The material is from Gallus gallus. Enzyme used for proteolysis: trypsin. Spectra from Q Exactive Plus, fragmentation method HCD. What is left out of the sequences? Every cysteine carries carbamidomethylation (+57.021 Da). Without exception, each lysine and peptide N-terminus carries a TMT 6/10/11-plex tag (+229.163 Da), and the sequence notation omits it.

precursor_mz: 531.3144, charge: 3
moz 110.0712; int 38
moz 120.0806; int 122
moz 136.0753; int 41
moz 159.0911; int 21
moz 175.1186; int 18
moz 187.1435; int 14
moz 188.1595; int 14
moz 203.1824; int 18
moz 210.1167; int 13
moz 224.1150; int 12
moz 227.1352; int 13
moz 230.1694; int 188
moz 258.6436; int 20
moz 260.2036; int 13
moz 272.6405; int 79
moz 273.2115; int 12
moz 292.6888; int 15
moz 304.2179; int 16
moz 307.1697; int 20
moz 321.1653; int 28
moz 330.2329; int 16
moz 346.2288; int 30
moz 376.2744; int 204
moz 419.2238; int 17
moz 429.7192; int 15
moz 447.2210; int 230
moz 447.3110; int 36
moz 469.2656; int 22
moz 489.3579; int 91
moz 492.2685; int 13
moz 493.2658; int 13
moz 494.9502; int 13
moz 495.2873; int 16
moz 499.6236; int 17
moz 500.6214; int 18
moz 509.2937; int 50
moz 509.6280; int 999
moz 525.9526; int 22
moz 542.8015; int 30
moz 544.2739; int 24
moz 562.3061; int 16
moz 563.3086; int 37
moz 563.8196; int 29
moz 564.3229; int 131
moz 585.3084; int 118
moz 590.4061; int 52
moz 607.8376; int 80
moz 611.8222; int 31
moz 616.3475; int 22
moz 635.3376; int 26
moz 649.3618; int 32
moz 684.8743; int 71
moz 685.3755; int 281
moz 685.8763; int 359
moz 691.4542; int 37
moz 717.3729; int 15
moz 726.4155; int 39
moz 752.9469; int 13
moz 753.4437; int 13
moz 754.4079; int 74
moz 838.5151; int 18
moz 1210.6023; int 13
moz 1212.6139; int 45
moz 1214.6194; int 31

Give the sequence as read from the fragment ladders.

Precursor at m/z 531.3144 and 3+, hence neutral mass 1590.921 Da.

Start at 19.018 (water plus a proton) and follow the y series from the C-terminus:
y1 376.2744: +357.2566 = K(+229.16)
y2 489.3579: +113.0835 = L/I
y3 590.4061: +101.0482 = T
y4 691.4542: +101.0481 = T
y5 838.5151: +147.0609 = F
What remains between the final y ion and the whole peptide (MH+)? 753.41 = a gap, not read here

From the N-terminus, the b series, with one proton (1.007) as its origin:
b2 447.2210: +446.2137 = a mass that would fit C(+57.02) + G, after taking off the terminal +229.16
b3 544.2739: +97.0529 = P
b5 754.4079: +210.1340 = a mass that would fit L/I + P

So far the sequence reads <gap 446.2137>P<gap 210.1340>FTTLK, with masses in place of the unread parts. L is written for L/I.

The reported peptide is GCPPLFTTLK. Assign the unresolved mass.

446.2137 = (tmt)-GC(cam) (calculated 446.215)
210.1340 = PL (calculated 210.137)
Its calculated mass is 1590.921 Da, and the precursor gives 1590.921.

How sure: 0.99
Peak labels: 376.2744: y1+ | 489.3579: y2+ | 590.4061: y3+ | 691.4542: y4+ | 346.2288: y4++ | 838.5151: y5+ | 447.2210: b2+ | 544.2739: b3+ | 754.4079: b5+ | 419.2238: a2+ | 726.4155: a5+ | 120.0806: immonium F | 230.1694: tag ion